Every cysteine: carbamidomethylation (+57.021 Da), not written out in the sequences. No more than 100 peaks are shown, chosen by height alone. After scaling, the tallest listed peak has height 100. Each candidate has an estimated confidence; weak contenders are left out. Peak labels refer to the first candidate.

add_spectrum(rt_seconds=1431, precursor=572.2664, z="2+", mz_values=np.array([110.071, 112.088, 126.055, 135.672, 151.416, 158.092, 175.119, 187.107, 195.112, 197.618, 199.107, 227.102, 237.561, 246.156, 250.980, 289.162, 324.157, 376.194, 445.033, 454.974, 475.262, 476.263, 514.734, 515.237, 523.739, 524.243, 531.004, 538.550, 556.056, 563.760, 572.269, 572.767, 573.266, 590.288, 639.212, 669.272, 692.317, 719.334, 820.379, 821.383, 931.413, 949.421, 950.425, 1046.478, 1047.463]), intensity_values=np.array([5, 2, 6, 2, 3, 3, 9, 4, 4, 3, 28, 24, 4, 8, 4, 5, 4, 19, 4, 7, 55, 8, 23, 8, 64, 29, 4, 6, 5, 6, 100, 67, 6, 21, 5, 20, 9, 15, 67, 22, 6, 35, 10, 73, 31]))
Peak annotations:
y1 +R: 175.12
y2 +N: 289.16
y3 +S: 376.19
y4 +V: 475.26
y5 +D: 590.29
y6 +E: 719.33
y7 +T: 820.38
y8 +E: 949.42
y9 +P: 1046.48
y9 2+: 523.74
b2 +PP: 195.11
b3 +E: 324.16
b6 +TED: 669.27
y1-NH3: 158.09
y8-H2O: 931.41
y9-H2O 2+: 514.73
p 2+: 572.27
internal VS: 187.11
internal PE-CO: 199.11
internal PE: 227.10
imm R-NH3: 112.09
y4 isotope: 476.26
y9-H2O 2+ isotope: 515.24
y9 2+ isotope: 524.24
p 2+ isotope: 572.77
p 2+ 2nd isotope: 573.27
y7 isotope: 821.38
y8 isotope: 950.43
Possible peptides:
* PPETEDVSNR | 99%
Modifications: none
Precursor error: -1.9 ppm
Share of listed intensity explained: 87%
Organism: Homo sapiens

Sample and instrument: The sample was taken from Homo sapiens. Fragmentation by HCD.